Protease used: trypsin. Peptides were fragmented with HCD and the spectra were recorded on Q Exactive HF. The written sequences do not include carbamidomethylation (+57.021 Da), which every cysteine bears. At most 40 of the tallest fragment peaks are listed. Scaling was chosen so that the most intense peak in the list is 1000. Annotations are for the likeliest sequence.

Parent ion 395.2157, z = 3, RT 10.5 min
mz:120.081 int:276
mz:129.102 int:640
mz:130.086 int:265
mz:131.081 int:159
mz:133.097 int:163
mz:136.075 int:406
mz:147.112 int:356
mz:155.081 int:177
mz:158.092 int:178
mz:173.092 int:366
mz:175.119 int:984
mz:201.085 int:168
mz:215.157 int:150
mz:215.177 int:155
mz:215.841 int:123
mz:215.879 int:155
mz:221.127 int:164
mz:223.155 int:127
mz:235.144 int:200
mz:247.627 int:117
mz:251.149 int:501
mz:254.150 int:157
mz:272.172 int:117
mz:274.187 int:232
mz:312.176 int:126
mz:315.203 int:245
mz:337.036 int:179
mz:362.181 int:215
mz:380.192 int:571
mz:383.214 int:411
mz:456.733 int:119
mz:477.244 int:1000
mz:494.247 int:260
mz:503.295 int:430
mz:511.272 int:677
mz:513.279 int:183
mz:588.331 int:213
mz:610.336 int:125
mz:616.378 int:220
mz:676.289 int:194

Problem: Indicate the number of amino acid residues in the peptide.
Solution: 10 amino acid residues.

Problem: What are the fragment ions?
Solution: 175.12 (y_1); 312.18 (y_2); 383.21 (y_3); 511.27 (y_4); 610.34 (y_5); 251.15 (b_2); 380.19 (b_3); 477.24 (b_4); 158.09 (y_1-NH3); 494.25 (y_4-NH3); 247.63 (y_4-NH3^2); 362.18 (b_3-H2O); 223.16 (a_2)

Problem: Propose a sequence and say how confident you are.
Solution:
#1 HLEPPVQAHR (0.99)

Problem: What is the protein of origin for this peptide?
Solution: Prominin-2 (Prom2, Q3UUY6), residues 282 to 291.

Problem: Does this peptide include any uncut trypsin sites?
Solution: Missed cleavages: none.

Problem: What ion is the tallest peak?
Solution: For m/z 477.244, the assignment is b_4: the first 4 residues (HLEP), charge 1+.

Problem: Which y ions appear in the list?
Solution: y1, y2, y3, y4 and y5.